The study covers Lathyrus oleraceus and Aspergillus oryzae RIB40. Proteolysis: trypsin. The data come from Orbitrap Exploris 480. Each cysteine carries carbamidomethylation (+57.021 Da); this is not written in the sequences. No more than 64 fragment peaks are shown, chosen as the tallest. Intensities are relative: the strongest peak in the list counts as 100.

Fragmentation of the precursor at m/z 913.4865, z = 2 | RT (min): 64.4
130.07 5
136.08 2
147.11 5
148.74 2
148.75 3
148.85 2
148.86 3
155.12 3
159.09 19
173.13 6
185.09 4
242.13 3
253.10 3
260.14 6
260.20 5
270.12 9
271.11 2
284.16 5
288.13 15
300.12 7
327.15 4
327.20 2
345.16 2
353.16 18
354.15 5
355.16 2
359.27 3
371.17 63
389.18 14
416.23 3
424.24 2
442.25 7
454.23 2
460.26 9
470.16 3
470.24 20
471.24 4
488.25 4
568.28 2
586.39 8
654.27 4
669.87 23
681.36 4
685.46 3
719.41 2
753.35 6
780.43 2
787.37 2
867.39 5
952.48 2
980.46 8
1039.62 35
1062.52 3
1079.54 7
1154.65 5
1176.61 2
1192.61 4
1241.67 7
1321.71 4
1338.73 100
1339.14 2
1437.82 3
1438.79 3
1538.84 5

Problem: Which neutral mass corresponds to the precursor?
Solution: Neutral mass: 1824.958 Da; formula: (m/z − 1.00728) × 2.

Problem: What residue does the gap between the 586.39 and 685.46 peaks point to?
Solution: Gap 99.07: valine (V), residue mass 99.07.

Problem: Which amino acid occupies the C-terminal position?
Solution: Lysine [K].

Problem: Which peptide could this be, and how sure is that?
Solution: WTTVPSDPEQVNIVLK (prob. 0.99)

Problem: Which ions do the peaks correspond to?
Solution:
147.11,y(1)
260.20,y(2)
359.27,y(3)
586.39,y(5)
685.46,y(6)
1039.62,y(9)
1154.65,y(10)
1241.67,y(11)
1338.73,y(12)
669.87,y(12)^2+
1437.82,y(13)
719.41,y(13)^2+
1538.84,y(14)
288.13,b(2)
389.18,b(3)
488.25,b(4)
787.37,b(7)
1321.71,y(12)-17
270.12,b(2)-18
371.17,b(3)-18
470.24,b(4)-18
260.14,a(2)
460.26,a(4)
185.09,int PS
284.16,int VPS
300.12,int PSD
355.16,int PEQ
454.23,int PEQV
568.28,int PEQVN
654.27,int PSDPEQ
159.09,W immonium